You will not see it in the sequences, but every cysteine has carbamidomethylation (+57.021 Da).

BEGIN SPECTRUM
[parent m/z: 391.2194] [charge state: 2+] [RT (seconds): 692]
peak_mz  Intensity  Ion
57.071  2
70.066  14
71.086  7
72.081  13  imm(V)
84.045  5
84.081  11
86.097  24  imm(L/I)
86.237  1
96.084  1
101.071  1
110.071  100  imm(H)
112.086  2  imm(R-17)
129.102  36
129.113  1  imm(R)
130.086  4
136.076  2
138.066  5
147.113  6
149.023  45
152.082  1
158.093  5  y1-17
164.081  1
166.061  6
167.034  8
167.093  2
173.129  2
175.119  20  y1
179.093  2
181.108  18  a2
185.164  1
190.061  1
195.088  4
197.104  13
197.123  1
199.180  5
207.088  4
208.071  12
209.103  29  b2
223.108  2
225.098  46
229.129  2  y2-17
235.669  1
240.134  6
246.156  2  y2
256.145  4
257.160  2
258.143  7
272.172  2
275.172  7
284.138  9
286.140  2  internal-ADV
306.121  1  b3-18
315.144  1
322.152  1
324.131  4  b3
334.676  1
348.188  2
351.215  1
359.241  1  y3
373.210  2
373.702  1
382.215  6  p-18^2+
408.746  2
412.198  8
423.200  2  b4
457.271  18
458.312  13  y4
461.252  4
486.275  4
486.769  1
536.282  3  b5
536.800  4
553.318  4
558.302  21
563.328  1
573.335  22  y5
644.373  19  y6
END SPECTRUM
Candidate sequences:
1. HADVIAR, 99%
Chemical formula: C33H56N12O10; Explained intensity: 44%; Neutral mass: 780.424 Da; Residues whose order the peaks leave open: none

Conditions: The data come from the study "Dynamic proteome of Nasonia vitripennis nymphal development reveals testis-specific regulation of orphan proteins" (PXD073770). organism=Nasonia vitripennis. The protein sample was treated with trypsin for digestion. What were the spectra measured on? Q Exactive HF.